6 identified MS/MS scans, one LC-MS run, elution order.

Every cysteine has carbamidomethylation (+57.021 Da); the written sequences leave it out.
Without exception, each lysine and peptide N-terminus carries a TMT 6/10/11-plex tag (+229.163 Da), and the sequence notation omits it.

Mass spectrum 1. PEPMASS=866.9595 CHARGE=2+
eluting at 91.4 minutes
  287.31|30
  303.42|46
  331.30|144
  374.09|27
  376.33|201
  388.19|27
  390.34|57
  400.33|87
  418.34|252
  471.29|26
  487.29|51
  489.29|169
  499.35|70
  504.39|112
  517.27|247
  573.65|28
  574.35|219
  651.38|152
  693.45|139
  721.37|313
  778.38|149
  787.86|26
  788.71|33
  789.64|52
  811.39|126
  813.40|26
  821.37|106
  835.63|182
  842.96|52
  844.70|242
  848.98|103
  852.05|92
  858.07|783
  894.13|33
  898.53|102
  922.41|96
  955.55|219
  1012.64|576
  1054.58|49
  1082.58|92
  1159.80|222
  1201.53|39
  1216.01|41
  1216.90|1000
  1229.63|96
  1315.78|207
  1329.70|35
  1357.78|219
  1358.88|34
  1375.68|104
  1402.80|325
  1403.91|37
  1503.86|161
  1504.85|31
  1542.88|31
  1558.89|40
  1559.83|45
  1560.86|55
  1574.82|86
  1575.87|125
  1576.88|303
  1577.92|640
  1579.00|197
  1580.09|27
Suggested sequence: TSVGFGGSCFQK
Certainty: 99%
Also possible: n/a
Precursor error: +1.4 ppm; From protein: UDP-glucose 6-dehydrogenase (PAPYR_48, A0ABQ8UUQ9); Residues: 659-670; Measured neutral mass: 1731.904 Da
Assigned peaks:
  287.31|30 "?"
  303.42|46 "a(1)"
  331.30|144 "b(1)"
  374.09|27 "?"
  376.33|201 "y(1)"
  388.19|27 "?"
  390.34|57 "a(2)"
  400.33|87 "b(2)-H2O"
  418.34|252 "b(2)"
  471.29|26 "?"
  487.29|51 "y(2)-NH3"
  489.29|169 "a(3)"
  499.35|70 "b(3)-H2O"
  504.39|112 "y(2)"
  517.27|247 "b(3)"
  573.65|28 "?"
  574.35|219 "b(4)"
  651.38|152 "y(3)"
  693.45|139 "a(5)"
  721.37|313 "b(5)"
  778.38|149 "b(6)"
  787.86|26 "?"
  788.71|33 "?"
  789.64|52 "?"
  811.39|126 "y(4)"
  813.40|26 "?"
  821.37|106 "?"
  835.63|182 "b(7)"
  842.96|52 "?"
  844.70|242 "?"
  848.98|103 "?"
  852.05|92 "?"
  858.07|783 "precursor-H2O++"
  894.13|33 "?"
  898.53|102 "y(5)"
  922.41|96 "b(8)"
  955.55|219 "y(6)"
  1012.64|576 "y(7)"
  1054.58|49 "a(9)"
  1082.58|92 "b(9)"
  1159.80|222 "y(8)"
  1201.53|39 "?"
  1216.01|41 "?"
  1216.90|1000 "y(9)"
  1229.63|96 "b(10)"
  1315.78|207 "y(10)"
  1329.70|35 "a(11)"
  1357.78|219 "b(11)"
  1358.88|34 "b(11) M+1"
  1375.68|104 "?"
  1402.80|325 "y(11)"
  1403.91|37 "y(11) M+1"
  1503.86|161 "?"
  1504.85|31 "?"
  1542.88|31 "?"
  1558.89|40 "?"
  1559.83|45 "?"
  1560.86|55 "?"
  1574.82|86 "?"
  1575.87|125 "?"
  1576.88|303 "?"
  1577.92|640 "?"
  1579.00|197 "?"
  1580.09|27 "?"

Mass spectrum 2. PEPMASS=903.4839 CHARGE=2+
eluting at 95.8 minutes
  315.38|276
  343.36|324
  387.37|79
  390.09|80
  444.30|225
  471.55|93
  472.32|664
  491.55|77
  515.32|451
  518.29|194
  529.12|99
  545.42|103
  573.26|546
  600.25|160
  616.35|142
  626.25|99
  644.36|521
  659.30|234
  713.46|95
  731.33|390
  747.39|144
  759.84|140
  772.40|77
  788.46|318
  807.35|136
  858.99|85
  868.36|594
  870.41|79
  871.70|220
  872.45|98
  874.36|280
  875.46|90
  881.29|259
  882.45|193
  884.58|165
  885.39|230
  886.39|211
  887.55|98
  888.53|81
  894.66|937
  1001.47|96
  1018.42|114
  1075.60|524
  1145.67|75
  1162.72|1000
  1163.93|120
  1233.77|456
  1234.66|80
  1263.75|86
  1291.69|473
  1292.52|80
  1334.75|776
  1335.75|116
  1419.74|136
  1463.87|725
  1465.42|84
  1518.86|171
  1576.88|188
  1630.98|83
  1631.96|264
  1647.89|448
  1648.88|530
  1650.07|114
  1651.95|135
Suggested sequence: LETASGNPYEQVIR
Certainty: 99%
Also possible: n/a
Precursor error: +0.6 ppm; From protein: E3 ubiquitin-protein ligase RGLG5 (PAPYR_5391, A0ABQ8UHZ7); Residues: 69-82; Measured neutral mass: 1804.953 Da
Assigned peaks:
  315.38|276 "a(1)"
  343.36|324 "b(1)"
  387.37|79 "y(3)"
  390.09|80 "?"
  444.30|225 "a(2)"
  471.55|93 "?"
  472.32|664 "b(2)"
  491.55|77 "?"
  515.32|451 "y(4)"
  518.29|194 "?"
  529.12|99 "?"
  545.42|103 "a(3)"
  573.26|546 "b(3)"
  600.25|160 "?"
  616.35|142 "a(4)"
  626.25|99 "b(4)-H2O or y(5)-H2O"
  644.36|521 "y(5) or b(4)"
  659.30|234 "?"
  713.46|95 "b(5)-H2O"
  731.33|390 "b(5)"
  747.39|144 "?"
  759.84|140 "?"
  772.40|77 "?"
  788.46|318 "b(6)"
  807.35|136 "y(6)"
  858.99|85 "?"
  868.36|594 "?"
  870.41|79 "?"
  871.70|220 "?"
  872.45|98 "?"
  874.36|280 "?"
  875.46|90 "?"
  881.29|259 "?"
  882.45|193 "?"
  884.58|165 "b(7)-H2O"
  885.39|230 "b(7)-NH3"
  886.39|211 "?"
  887.55|98 "?"
  888.53|81 "?"
  894.66|937 "precursor-H2O++"
  1001.47|96 "y(8)-NH3"
  1018.42|114 "y(8)"
  1075.60|524 "y(9)"
  1145.67|75 "?"
  1162.72|1000 "y(10)"
  1163.93|120 "?"
  1233.77|456 "y(11)"
  1234.66|80 "y(11) M+1"
  1263.75|86 "?"
  1291.69|473 "b(10)"
  1292.52|80 "b(10) M+1"
  1334.75|776 "y(12)"
  1335.75|116 "y(12) M+1"
  1419.74|136 "b(11)"
  1463.87|725 "y(13)"
  1465.42|84 "?"
  1518.86|171 "b(12)"
  1576.88|188 "?"
  1630.98|83 "?"
  1631.96|264 "b(13)"
  1647.89|448 "?"
  1648.88|530 "?"
  1650.07|114 "?"
  1651.95|135 "?"

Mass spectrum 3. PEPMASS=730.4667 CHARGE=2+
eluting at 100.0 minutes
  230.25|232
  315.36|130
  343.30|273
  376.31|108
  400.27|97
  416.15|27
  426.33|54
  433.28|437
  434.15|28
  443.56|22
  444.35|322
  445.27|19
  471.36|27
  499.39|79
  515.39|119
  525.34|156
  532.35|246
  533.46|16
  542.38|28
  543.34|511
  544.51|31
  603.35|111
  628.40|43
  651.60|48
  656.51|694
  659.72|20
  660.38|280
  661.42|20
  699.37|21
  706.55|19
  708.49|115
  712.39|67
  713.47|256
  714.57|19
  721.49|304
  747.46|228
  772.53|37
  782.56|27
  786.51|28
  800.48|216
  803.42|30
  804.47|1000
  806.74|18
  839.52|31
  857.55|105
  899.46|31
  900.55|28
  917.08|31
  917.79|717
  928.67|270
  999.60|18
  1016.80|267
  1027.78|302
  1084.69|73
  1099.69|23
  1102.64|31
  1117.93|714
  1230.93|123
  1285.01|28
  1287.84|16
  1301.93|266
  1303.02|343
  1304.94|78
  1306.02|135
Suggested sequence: ITVLGSGAVGK
Certainty: 99%
Also possible: n/a
Precursor error: +0.9 ppm; From protein: Ras-related protein Rap-1 (PAPYR_7758, A0ABQ8UHZ1); Residues: 5-15; Measured neutral mass: 1458.919 Da
Assigned peaks:
  230.25|232 "?"
  315.36|130 "a(1)"
  343.30|273 "b(1)"
  376.31|108 "y(1)"
  400.27|97 "?"
  416.15|27 "?"
  426.33|54 "b(2)-H2O"
  433.28|437 "y(2)"
  434.15|28 "y(2) M+1"
  443.56|22 "?"
  444.35|322 "b(2)"
  445.27|19 "b(2) M+1"
  471.36|27 "?"
  499.39|79 "?"
  515.39|119 "a(3) or y(3)-NH3"
  525.34|156 "b(3)-H2O"
  532.35|246 "y(3)"
  533.46|16 "y(3) M+1"
  542.38|28 "?"
  543.34|511 "b(3)"
  544.51|31 "b(3) M+1"
  603.35|111 "y(4)"
  628.40|43 "a(4)"
  651.60|48 "?"
  656.51|694 "b(4)"
  659.72|20 "?"
  660.38|280 "y(5)"
  661.42|20 "y(5) M+1"
  699.37|21 "?"
  706.55|19 "?"
  708.49|115 "?"
  712.39|67 "?"
  713.47|256 "b(5)"
  714.57|19 "b(5) M+1"
  721.49|304 "precursor-H2O++"
  747.46|228 "y(6)"
  772.53|37 "a(6)"
  782.56|27 "b(6)-H2O"
  786.51|28 "y(7)-H2O"
  800.48|216 "b(6)"
  803.42|30 "?"
  804.47|1000 "y(7)"
  806.74|18 "?"
  839.52|31 "b(7)-H2O"
  857.55|105 "b(7)"
  899.46|31 "?"
  900.55|28 "?"
  917.08|31 "?"
  917.79|717 "y(8)"
  928.67|270 "b(8)"
  999.60|18 "?"
  1016.80|267 "y(9)"
  1027.78|302 "b(9)"
  1084.69|73 "b(10)"
  1099.69|23 "y(10)-H2O"
  1102.64|31 "?"
  1117.93|714 "y(10)"
  1230.93|123 "?"
  1285.01|28 "?"
  1287.84|16 "?"
  1301.93|266 "?"
  1303.02|343 "?"
  1304.94|78 "?"
  1306.02|135 "?"

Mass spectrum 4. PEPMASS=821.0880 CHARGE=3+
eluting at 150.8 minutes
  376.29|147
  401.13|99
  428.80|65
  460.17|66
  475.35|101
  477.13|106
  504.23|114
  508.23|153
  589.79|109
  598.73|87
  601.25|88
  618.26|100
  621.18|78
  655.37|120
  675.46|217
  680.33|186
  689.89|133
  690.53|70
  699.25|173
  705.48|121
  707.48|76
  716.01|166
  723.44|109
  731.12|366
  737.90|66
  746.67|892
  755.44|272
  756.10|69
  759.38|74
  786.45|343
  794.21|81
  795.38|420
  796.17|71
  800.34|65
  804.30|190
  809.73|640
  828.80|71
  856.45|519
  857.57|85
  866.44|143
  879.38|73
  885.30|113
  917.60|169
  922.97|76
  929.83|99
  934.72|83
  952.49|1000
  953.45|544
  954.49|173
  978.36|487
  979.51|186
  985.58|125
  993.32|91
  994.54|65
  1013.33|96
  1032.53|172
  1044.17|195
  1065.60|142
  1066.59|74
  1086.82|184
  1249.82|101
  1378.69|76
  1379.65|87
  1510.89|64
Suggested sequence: SFASTVGVSDESLPSFIAFDR
Certainty: 90%
Also possible: n/a
Precursor error: +1.9 ppm; From protein: Flagellar protofilament ribbon protein rib74 (PAPYR_6646, A0ABQ8UEV6); Residues: 67-87; Measured neutral mass: 2460.242 Da
Assigned peaks:
  376.29|147 "?"
  401.13|99 "?"
  428.80|65 "?"
  460.17|66 "?"
  475.35|101 "?"
  477.13|106 "?"
  504.23|114 "?"
  508.23|153 "y(4)"
  589.79|109 "?"
  598.73|87 "?"
  601.25|88 "?"
  618.26|100 "?"
  621.18|78 "?"
  655.37|120 "b(11)++"
  675.46|217 "?"
  680.33|186 "?"
  689.89|133 "b(12)-H2O++ or y(12)-H2O++"
  690.53|70 "?"
  699.25|173 "y(12)++ or b(12)++"
  705.48|121 "?"
  707.48|76 "?"
  716.01|166 "?"
  723.44|109 "b(5)"
  731.12|366 "?"
  737.90|66 "?"
  746.67|892 "b(13)-H2O++"
  755.44|272 "b(13)++"
  756.10|69 "?"
  759.38|74 "?"
  786.45|343 "?"
  794.21|81 "?"
  795.38|420 "b(14)-H2O++"
  796.17|71 "?"
  800.34|65 "?"
  804.30|190 "?"
  809.73|640 "?"
  828.80|71 "?"
  856.45|519 "?"
  857.57|85 "?"
  866.44|143 "?"
  879.38|73 "b(7)"
  885.30|113 "?"
  917.60|169 "?"
  922.97|76 "?"
  929.83|99 "?"
  934.72|83 "?"
  952.49|1000 "y(8)"
  953.45|544 "y(8) M+1"
  954.49|173 "?"
  978.36|487 "b(8)"
  979.51|186 "b(8) M+1"
  985.58|125 "?"
  993.32|91 "?"
  994.54|65 "?"
  1013.33|96 "b(18)++"
  1032.53|172 "?"
  1044.17|195 "?"
  1065.60|142 "y(9) or b(9)"
  1066.59|74 "?"
  1086.82|184 "b(19)++"
  1249.82|101 "?"
  1378.69|76 "?"
  1379.65|87 "y(12)-NH3"
  1510.89|64 "?"

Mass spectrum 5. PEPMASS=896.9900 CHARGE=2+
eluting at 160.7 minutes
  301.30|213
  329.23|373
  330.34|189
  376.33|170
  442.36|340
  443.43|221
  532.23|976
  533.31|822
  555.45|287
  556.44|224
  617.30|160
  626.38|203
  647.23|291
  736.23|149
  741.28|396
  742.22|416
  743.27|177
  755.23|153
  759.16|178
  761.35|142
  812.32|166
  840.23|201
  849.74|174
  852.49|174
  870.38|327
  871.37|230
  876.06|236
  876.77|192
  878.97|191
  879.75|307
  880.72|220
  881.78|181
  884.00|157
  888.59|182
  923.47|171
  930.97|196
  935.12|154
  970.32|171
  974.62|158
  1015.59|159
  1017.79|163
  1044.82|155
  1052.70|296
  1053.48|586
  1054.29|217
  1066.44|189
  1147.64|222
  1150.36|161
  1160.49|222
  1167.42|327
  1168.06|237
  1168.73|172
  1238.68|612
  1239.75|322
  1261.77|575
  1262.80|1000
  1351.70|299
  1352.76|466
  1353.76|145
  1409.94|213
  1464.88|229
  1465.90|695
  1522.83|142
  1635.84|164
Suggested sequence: VLIADEFEDFLPR
Certainty: 99%
Also possible: n/a
Precursor error: +2.5 ppm; From protein: Endoplasmin (PAPYR_2601, A0ABQ8UPP2); Residues: 407-419; Measured neutral mass: 1791.965 Da
Assigned peaks:
  301.30|213 "a(1)"
  329.23|373 "b(1)"
  330.34|189 "?"
  376.33|170 "?"
  442.36|340 "b(2)"
  443.43|221 "?"
  532.23|976 "y(4)"
  533.31|822 "?"
  555.45|287 "b(3)"
  556.44|224 "?"
  617.30|160 "?"
  626.38|203 "b(4)"
  647.23|291 "y(5)"
  736.23|149 "?"
  741.28|396 "b(5)"
  742.22|416 "?"
  743.27|177 "?"
  755.23|153 "?"
  759.16|178 "?"
  761.35|142 "?"
  812.32|166 "?"
  840.23|201 "?"
  849.74|174 "?"
  852.49|174 "b(6)-H2O"
  870.38|327 "b(6)"
  871.37|230 "b(6) M+1"
  876.06|236 "?"
  876.77|192 "?"
  878.97|191 "?"
  879.75|307 "?"
  880.72|220 "?"
  881.78|181 "?"
  884.00|157 "?"
  888.59|182 "?"
  923.47|171 "y(7)"
  930.97|196 "?"
  935.12|154 "?"
  970.32|171 "?"
  974.62|158 "?"
  1015.59|159 "?"
  1017.79|163 "b(7)"
  1044.82|155 "?"
  1052.70|296 "y(8)"
  1053.48|586 "?"
  1054.29|217 "?"
  1066.44|189 "?"
  1147.64|222 "?"
  1150.36|161 "?"
  1160.49|222 "?"
  1167.42|327 "y(9)"
  1168.06|237 "?"
  1168.73|172 "?"
  1238.68|612 "y(10)"
  1239.75|322 "y(10) M+1"
  1261.77|575 "b(9)"
  1262.80|1000 "?"
  1351.70|299 "y(11)"
  1352.76|466 "?"
  1353.76|145 "?"
  1409.94|213 "?"
  1464.88|229 "y(12)"
  1465.90|695 "?"
  1522.83|142 "?"
  1635.84|164 "?"

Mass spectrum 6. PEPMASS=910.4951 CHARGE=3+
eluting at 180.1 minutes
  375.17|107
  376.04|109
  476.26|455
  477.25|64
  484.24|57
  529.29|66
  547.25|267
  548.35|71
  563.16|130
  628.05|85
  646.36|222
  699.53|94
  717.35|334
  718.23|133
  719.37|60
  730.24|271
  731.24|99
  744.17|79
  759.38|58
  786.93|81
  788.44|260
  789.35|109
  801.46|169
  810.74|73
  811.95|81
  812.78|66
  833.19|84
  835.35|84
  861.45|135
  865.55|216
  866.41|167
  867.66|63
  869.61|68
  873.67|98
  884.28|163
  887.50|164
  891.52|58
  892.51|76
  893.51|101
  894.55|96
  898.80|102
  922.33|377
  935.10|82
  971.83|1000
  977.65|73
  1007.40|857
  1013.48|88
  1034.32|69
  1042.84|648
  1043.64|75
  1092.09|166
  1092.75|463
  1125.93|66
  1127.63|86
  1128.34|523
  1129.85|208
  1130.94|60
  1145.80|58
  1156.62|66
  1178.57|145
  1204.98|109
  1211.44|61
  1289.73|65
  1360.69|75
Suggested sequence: NDGTLPANIYAQLELVAAVATAER
Certainty: 90%
Also possible: n/a
Precursor error: +1.3 ppm; From protein: E3 ubiquitin-protein ligase HERC2 (PAPYR_6903, A0ABQ8UH86); Residues: 3276-3299; Measured neutral mass: 2728.463 Da
Assigned peaks:
  375.17|107 "y(3)"
  376.04|109 "?"
  476.26|455 "y(4)"
  477.25|64 "y(4) M+1"
  484.24|57 "?"
  529.29|66 "y(5)-H2O"
  547.25|267 "y(5)"
  548.35|71 "y(5) M+1"
  563.16|130 "?"
  628.05|85 "?"
  646.36|222 "y(6)"
  699.53|94 "?"
  717.35|334 "y(7)"
  718.23|133 "y(7) M+1"
  719.37|60 "?"
  730.24|271 "?"
  731.24|99 "?"
  744.17|79 "?"
  759.38|58 "?"
  786.93|81 "?"
  788.44|260 "y(8)"
  789.35|109 "y(8) M+1"
  801.46|169 "?"
  810.74|73 "?"
  811.95|81 "?"
  812.78|66 "?"
  833.19|84 "?"
  835.35|84 "?"
  861.45|135 "?"
  865.55|216 "b(14)++"
  866.41|167 "?"
  867.66|63 "?"
  869.61|68 "?"
  873.67|98 "?"
  884.28|163 "?"
  887.50|164 "y(9)"
  891.52|58 "?"
  892.51|76 "?"
  893.51|101 "?"
  894.55|96 "?"
  898.80|102 "?"
  922.33|377 "b(15)++"
  935.10|82 "?"
  971.83|1000 "b(16)++"
  977.65|73 "?"
  1007.40|857 "b(17)++"
  1013.48|88 "?"
  1034.32|69 "?"
  1042.84|648 "b(18)++"
  1043.64|75 "?"
  1092.09|166 "b(19)++"
  1092.75|463 "?"
  1125.93|66 "?"
  1127.63|86 "?"
  1128.34|523 "?"
  1129.85|208 "?"
  1130.94|60 "?"
  1145.80|58 "?"
  1156.62|66 "?"
  1178.57|145 "b(21)++"
  1204.98|109 "?"
  1211.44|61 "?"
  1289.73|65 "?"
  1360.69|75 "?"

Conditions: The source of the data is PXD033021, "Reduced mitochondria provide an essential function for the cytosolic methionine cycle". Sampled organism(s): Paratrimastix pyriformis. The protein sample was treated with trypsin for digestion. The instrument in this experiment was Orbitrap Fusion; ions were fragmented by CID. Fragment tolerance: 0.5 m/z.